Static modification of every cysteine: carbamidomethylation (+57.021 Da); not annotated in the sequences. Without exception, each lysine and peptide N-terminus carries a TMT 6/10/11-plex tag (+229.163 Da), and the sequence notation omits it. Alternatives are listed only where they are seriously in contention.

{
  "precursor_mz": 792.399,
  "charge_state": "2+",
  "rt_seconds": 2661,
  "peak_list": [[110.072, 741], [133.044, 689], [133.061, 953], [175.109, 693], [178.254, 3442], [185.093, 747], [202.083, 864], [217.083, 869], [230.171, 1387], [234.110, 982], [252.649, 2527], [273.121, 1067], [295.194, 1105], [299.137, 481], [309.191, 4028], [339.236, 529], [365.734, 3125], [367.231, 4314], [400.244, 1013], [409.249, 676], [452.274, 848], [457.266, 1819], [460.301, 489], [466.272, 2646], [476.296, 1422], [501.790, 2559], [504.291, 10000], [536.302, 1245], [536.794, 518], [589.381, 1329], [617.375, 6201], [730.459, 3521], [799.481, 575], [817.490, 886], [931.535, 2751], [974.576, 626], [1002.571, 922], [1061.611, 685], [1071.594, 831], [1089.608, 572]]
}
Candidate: HHILSNASCTTN
Estimated confidence: moderate
Other possibilities: HHIISNASCTTN (very low)
Mass alone cannot separate the I and L versions.
Neutral mass: 1582.783 Da
Peak annotations for the leading candidate:
y(1)	133.061
y(2)	234.110
b(1)	367.231
b(2)	504.291
b(3)	617.375
b(4)	730.459
b(5)	817.490
b(6)	931.535
b(6)++	466.272
b(7)	1002.571
b(7)++	501.790
b(8)	1089.608
y(2)-NH3	217.083
b(5)-H2O	799.481
b(6)-H2O++	457.266
b(8)-H2O	1071.594
b(8)-H2O++	536.302
b(8)-NH3++	536.794
a(1)	339.236
a(2)	476.296
a(3)	589.381
a(7)	974.576
a(8)	1061.611
internal-SN	202.083
internal-SNA	273.121
imm H	110.072
imm C(cam)	133.044
cleaved tag	230.171

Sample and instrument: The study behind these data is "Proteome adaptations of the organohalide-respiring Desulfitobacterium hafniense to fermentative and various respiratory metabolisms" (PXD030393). The sample was prepared from Desulfitobacterium hafniense DCB-2. The sample: strain: DCB-2; material: cells; extract: OFF-Gel peptide fraction; fraction: 10. The peptides result from digestion with trypsin. MS instrument: Orbitrap Fusion Lumos | fragmentation: HCD.